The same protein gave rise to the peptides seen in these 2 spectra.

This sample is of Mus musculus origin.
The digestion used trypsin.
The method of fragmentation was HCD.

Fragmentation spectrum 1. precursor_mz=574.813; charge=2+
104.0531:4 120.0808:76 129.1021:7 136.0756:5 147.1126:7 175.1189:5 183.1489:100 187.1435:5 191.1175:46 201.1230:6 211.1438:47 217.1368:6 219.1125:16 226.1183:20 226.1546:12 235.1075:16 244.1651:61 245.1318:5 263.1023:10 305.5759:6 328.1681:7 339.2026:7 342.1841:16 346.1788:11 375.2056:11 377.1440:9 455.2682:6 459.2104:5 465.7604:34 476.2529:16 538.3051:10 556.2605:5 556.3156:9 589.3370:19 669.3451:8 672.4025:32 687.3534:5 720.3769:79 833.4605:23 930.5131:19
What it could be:
* FAPIMITMPK (prob. 99%)
Peaks accounted for:
- imm. M, 104.0531
- imm. F, 120.0808
- y1-H2O, 129.1021
- y1, 147.1126
- internal PI-CO, 183.1489
- a2, 191.1175
- internal PI, 211.1438
- internal IM-CO, 217.1368
- b2, 219.1125
- y2-H2O, 226.1546
- y2, 244.1651
- internal IM, 245.1318
- internal MIT-H2O, 328.1681
- internal PIM, 342.1841
- internal MIT, 346.1788
- y3, 375.2056
- internal PIMI, 455.2682
- y8++, 465.7604
- y4, 476.2529
- internal PIMIT, 556.3156
- y5, 589.3370
- internal PIMITM, 687.3534
- y6, 720.3769
- y7, 833.4605
- y8, 930.5131

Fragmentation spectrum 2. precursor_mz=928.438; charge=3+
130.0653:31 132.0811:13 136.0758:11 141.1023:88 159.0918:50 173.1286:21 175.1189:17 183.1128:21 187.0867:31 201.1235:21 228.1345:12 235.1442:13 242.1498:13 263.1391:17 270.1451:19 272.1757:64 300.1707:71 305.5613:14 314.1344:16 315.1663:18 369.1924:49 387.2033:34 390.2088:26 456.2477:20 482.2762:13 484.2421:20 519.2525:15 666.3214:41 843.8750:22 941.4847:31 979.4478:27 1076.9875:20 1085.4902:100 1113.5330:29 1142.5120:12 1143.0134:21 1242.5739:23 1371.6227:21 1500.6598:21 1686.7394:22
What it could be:
* LWSLNPDTGLWEEEGDFKFESQR (prob. 99%)
Peaks accounted for:
- imm. W, 159.0918
- internal SL-CO, 173.1286
- y1, 175.1189
- internal SL-H2O, 183.1128
- internal SL, 201.1235
- internal LN, 228.1345
- a2, 272.1757
- b2, 300.1707
- internal PDT, 314.1344
- internal SLN, 315.1663
- b3-H2O, 369.1924
- b3, 387.2033
- y3, 390.2088
- b4-H2O, 482.2762
- internal PDTGL, 484.2421
- y4, 519.2525
- y5, 666.3214
- y13++, 843.8750
- y7, 941.4847
- y16++, 979.4478
- y18++, 1085.4902
- y9, 1113.5330
- y19++, 1142.5120
- y19++ M+1, 1143.0134
- y10, 1242.5739
- y11, 1371.6227
- y12, 1500.6598
- y13, 1686.7394

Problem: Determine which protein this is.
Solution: Cartilage intermediate layer protein 1 (Cilp, Q66K08).

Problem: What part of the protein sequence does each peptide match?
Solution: FAPIMITMPK (282-291), LWSLNPDTGLWEEEGDFKFESQR (698-720).

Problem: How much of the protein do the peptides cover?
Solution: 33 out of 1184 residues (3%).